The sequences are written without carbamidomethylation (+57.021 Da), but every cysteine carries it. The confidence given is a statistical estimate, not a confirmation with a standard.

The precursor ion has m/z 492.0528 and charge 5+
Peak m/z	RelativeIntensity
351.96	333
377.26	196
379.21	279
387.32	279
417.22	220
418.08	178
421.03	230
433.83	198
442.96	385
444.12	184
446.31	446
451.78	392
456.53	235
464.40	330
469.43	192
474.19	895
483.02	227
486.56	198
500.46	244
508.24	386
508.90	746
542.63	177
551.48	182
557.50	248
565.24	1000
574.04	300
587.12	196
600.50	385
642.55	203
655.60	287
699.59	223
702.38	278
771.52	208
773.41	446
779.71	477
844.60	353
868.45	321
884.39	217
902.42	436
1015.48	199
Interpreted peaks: y4 565.24; y5 +H 702.38; y5^2 351.96; y7 +EA 902.42; y7^2 451.78; y8 +I 1015.48; y8^2 508.24; y10^2 +AL 600.50; b3 +RME 417.22; b8^2 508.90; y7-H2O 884.39; b6^2 or y6^2 387.32; y6 or b6 773.41
Matches:
* RMEKDLNELQALIEAHFENR	0.99
Mods: none
Molecular formula: C105H170N32O34S
Monoisotopic mass: 2455.2278 Da
Error: -0.1 ppm
Matched intensity: 41%
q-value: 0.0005
Protein: Troponin T, cardiac muscle isoform X2 (TNNT2, A0ABM5G6F5)
Measured neutral mass: 2455.228 Da

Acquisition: Organism of origin: Pogona vitticeps. Digest: trypsin. Source instrument: Orbitrap Fusion Lumos. Fragment m/z values are accurate only to about 0.5.